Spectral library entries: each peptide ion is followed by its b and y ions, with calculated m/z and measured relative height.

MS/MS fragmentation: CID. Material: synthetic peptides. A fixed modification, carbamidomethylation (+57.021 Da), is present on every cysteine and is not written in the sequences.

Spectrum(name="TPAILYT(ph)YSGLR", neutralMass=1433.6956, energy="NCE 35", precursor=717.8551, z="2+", mz=[270.14, 288.20, 345.22, 383.23, 432.26, 470.20, 496.31, 526.74, 583.29, 595.32, 618.80, 659.38, 667.33, 776.33, 840.39, 939.40, 1003.45, 1052.48, 1090.49, 1165.57, 1236.60, 1260.59], intensity=[39, 5, 19, 46, 36, 3, 40, 13, 86, 48, 22, 31, 19, 23, 3, 78, 5, 100, 3, 21, 11, 5], label=["b3", "y2", "y3", "b4", "y4", "y7++", "b5", "y8++", "y9++", "y5", "y10++", "b6", "y11++", "y6", "b7", "y7", "b8", "y8", "b9", "y9", "y10", "b11"])

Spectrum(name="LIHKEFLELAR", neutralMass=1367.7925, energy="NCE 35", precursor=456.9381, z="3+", mz=[175.12, 227.18, 246.16, 359.24, 364.23, 384.72, 441.27, 488.28, 492.33, 503.29, 505.79, 562.33, 571.82, 601.37, 628.36, 748.44, 768.44, 877.48], intensity=[1, 4, 2, 7, 2, 3, 15, 12, 1, 8, 4, 3, 100, 2, 5, 1, 1, 3], label=["y1", "b2", "y2", "y3", "b3", "b6++", "b7++", "y4", "b4", "y8++", "b8++", "b9++", "y9++", "y5", "y10++", "y6", "b6", "y7"])

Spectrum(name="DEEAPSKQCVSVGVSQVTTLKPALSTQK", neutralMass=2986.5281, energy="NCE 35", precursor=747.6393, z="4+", mz=[245.08, 372.72, 374.12, 445.16, 523.22, 542.21, 543.83, 572.75, 576.34, 586.34, 594.35, 615.35, 616.27, 643.89, 647.37, 648.38, 665.80, 694.31, 701.72, 707.92, 781.06, 787.36, 800.97, 804.74, 816.12, 829.48, 842.44, 848.47, 851.39, 871.45, 872.52, 879.01, 885.39, 905.13, 915.16, 922.53, 947.81, 951.45, 958.17, 972.06, 985.60, 1045.43, 1052.08, 1058.52, 1122.56, 1144.49, 1231.53], intensity=[3, 1, 3, 8, 3, 2, 4, 4, 11, 3, 4, 3, 7, 4, 2, 3, 10, 10, 4, 4, 3, 4, 19, 2, 8, 100, 3, 79, 2, 1, 23, 18, 4, 1, 24, 52, 2, 5, 2, 6, 2, 2, 2, 3, 3, 3, 1], label=["b2", "y7++", "b3", "b4", "b9++", "b5", "y10++", "b10++", "y5", "y17+++", "y11++", "y18+++", "b11++", "y12++", "y6", "y19+++", "b12++", "b13++", "y20+++", "y13++", "b22+++", "b15++", "y15++", "b23+++", "y23+++", "y16++", "b24+++", "y24+++", "b16++", "b25+++", "y8", "y17++", "b8", "b26+++", "y26+++", "y18++", "b27+++", "b18++", "y27+++", "y19++", "y9", "b9", "y20++", "b20++", "b21++", "b10", "b11"])

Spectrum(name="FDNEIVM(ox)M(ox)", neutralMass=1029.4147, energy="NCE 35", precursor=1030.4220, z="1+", mz=[313.09, 377.15, 412.16, 506.19, 525.24, 619.27, 654.28, 718.34, 768.33, 865.38, 883.35], intensity=[40, 5, 100, 10, 34, 26, 11, 68, 20, 91, 2], label=["y2", "b3", "y3", "b4", "y4", "b5", "y5", "b6", "y6", "b7", "y7"])